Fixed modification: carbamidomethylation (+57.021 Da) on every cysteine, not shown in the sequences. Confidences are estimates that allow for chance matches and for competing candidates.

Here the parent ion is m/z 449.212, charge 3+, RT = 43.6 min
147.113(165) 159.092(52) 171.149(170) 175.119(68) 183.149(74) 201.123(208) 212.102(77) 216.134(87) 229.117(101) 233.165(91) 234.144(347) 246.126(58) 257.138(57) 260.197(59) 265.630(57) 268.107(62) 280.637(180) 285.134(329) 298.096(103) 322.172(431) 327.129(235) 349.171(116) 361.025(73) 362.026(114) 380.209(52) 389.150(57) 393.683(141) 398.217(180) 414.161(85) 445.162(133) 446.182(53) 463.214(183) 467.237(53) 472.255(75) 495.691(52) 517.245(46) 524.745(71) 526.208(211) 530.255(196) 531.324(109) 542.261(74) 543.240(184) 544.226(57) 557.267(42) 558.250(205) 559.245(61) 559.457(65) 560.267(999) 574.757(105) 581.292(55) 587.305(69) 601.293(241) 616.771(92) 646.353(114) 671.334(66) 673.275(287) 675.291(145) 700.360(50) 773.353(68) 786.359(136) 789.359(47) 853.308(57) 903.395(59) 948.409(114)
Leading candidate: LFHCIDPNDSK (very strong, 99%)
Modified residues: only the fixed ones; Calculated mass: 1344.6132 Da; Explained intensity: 64%; Bonds covered: 10 of 10; Protein: Prostaglandin E synthase 3 (PTGES3, Q15185); Species: Homo sapiens; Precursor neutral mass: 1344.614 Da
Assignments:
y5: 560.267
y2: 234.144
internal-FH: 285.134
internal-DPN: 327.129
internal-HCID: 526.208
internal-ID-CO: 201.123
b4: 558.250
a4: 530.255
y9++: 543.240
y4: 463.214
b3: 398.217
y5++: 280.637
y1: 147.113
y6: 675.291
b6++: 393.683
b6: 786.359
internal-FHC: 445.162
y3: 349.171
y8: 948.409
internal-HC: 298.096
internal-ID: 229.117
y10++: 616.771
a2: 233.165
y2-H2O: 216.134
internal-PNDS: 414.161
internal-PN: 212.102
y5-H2O: 542.261
b5: 671.334
internal-CID: 389.150
internal-FH-CO: 257.138
b3-H2O: 380.209

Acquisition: The sample originates from Homo sapiens. Experimental condition: strain: NB4; material: cells; medium: RPMI-1640; method: label-free nanoLC-MS/MS, Q Exactive, Top10 HCD. For these spectra the fragmentation method was HCD.